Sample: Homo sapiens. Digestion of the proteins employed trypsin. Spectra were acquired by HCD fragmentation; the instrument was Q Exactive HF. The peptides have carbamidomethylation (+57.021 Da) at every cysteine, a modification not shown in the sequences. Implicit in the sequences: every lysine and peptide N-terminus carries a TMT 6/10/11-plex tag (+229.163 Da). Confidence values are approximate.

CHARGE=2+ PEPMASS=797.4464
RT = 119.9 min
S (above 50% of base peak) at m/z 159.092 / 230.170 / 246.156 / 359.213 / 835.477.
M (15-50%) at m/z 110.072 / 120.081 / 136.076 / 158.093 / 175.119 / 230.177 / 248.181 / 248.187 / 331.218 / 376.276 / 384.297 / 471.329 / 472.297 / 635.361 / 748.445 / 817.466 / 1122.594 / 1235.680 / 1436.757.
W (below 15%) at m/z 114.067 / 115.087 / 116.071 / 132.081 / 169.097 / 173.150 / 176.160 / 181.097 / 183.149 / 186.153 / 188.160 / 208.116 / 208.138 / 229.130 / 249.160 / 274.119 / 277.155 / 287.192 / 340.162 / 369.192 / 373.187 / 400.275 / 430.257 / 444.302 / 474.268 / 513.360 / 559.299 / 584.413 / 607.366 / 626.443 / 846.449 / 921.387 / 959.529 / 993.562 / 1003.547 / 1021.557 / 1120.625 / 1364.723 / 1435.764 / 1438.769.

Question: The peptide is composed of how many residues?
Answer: Residues: 11.

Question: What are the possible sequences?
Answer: ELYLSWVVEAR
ID confidence: 99%

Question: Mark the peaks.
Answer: y1 +R at 175.119; y2 +A at 246.156; y4 +VE at 474.268; y7 +SWV at 846.449; y8 +L at 959.529; y9 +Y at 1122.594; y10 +L at 1235.680; b1 +E at 359.213; b2 +L at 472.297; b3 +Y at 635.361; b4 +L at 748.445; b5 +S at 835.477; b6 +W at 1021.557; b7 +V at 1120.625; y1-NH3 at 158.093; y2-NH3 at 229.130; b5-H2O at 817.466; b6-H2O at 1003.547; a1 at 331.218; a2 at 444.302; a3 at 607.366; a6 at 993.562; LY-CO internal at 249.160; SW internal at 274.119; LY internal at 277.155; SWV internal at 373.187; Y immonium at 136.076; W immonium at 159.092; intact tag at 230.170

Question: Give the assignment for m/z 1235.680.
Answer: For m/z 1235.680, the assignment is y10: the last 10 residues (LYLSWVVEAR), charge 1+.

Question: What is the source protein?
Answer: NADPH--cytochrome P450 reductase (POR, P16435), residues 414 to 424.